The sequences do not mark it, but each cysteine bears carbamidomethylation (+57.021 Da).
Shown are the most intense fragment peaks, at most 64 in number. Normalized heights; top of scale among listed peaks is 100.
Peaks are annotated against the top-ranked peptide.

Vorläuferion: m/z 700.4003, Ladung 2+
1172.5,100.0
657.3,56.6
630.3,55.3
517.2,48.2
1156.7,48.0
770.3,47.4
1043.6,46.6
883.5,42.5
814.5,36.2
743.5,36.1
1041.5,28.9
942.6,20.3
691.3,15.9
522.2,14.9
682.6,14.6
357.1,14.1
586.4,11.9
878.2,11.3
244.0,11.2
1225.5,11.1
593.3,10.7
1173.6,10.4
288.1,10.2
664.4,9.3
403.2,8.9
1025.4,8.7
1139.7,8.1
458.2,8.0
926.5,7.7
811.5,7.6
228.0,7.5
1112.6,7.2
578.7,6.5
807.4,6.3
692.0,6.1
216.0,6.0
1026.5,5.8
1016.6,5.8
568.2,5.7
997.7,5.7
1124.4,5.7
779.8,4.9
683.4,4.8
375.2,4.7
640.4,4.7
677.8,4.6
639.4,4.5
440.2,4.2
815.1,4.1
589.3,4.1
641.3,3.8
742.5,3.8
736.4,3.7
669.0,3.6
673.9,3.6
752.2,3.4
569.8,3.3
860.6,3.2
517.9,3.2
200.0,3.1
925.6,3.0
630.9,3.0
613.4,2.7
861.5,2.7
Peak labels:
657.3 → b6
630.3 → y6
770.3 → b7
814.5 → y8
743.5 → y7
1041.5 → b10
691.3 → precursor-H2O++
586.4 → b5
1225.5 → b12
593.3 → y11++
288.1 → y2
1112.6 → b11
216.0 → b2
568.2 → b5-H2O
640.4 → b6-NH3
639.4 → b6-H2O
Hits:
1) QSKD[Methyl]LALAAEALR [50%]
2) QSK[Methyl]DLALAAEALR [35%]
The site of the modification is ambiguous.
Source protein: 5-taurinomethyluridine-[tRNA] synthase subunit GTPB3, mitochondrial (GTPBP3, Q969Y2); Measured neutral mass: 1398.786 Da

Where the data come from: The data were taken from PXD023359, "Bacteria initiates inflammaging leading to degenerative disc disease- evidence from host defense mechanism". Sample from Homo sapiens. The study asks whether bacteria trigger innate immune stimulation and inflammaging that lead to degenerative disc disease. It compares the proteomes of nucleus pulposus tissue from normal discs of brain-dead organ donors with herniated discs from microdiscectomy and degenerated discs from spinal fusion. Sample conditions: clinical group: herniated disc. Digest: trypsin. Spectra were recorded on LTQ Orbitrap Velos using CID fragmentation. Low-resolution MS/MS; allow 0.5 m/z on fragment masses.